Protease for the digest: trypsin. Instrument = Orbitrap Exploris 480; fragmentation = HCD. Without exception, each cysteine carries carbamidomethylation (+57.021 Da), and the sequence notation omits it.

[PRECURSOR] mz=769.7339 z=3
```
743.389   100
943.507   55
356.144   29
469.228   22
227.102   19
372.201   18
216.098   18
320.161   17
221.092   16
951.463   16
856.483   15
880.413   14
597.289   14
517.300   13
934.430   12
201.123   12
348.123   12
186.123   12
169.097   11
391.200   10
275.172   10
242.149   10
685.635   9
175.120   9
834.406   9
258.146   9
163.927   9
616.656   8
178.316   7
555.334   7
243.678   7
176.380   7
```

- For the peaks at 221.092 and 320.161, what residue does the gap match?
  The step is 99.069; valine (V) has residue mass 99.068 and matches it.

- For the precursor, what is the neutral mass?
  Mass (neutral) 2306.180 Da, computed as (m/z − 1.00728) × 3.

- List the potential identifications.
  * YGVALDNFAVTNVSLPEELQK (confidence 0.99)

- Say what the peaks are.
  201.123 is internal VT, 216.098 is internal TN, 221.092 is b2, 227.102 is internal PE, 242.149 is internal LQ, 258.146 is y2-NH3, 275.172 is y2, 320.161 is b3, 356.144 is internal PEE, 372.201 is y6^2, 391.200 is b4, 469.228 is internal LPEE, 517.300 is y4, 597.289 is internal PEELQ, 743.389 is y6, 856.483 is y7, 880.413 is b8, 934.430 is b9-NH3, 943.507 is y8, 951.463 is b9

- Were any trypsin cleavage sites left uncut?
  None were missed.

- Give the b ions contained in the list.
  b2, b3, b4, b8 and b9.

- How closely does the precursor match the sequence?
  A theoretical m/z of 769.7338 puts the error at +0.2 ppm.

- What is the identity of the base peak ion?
  The identity of the m/z 743.389 peak is y6: the last 6 residues (PEELQK), charge 1+.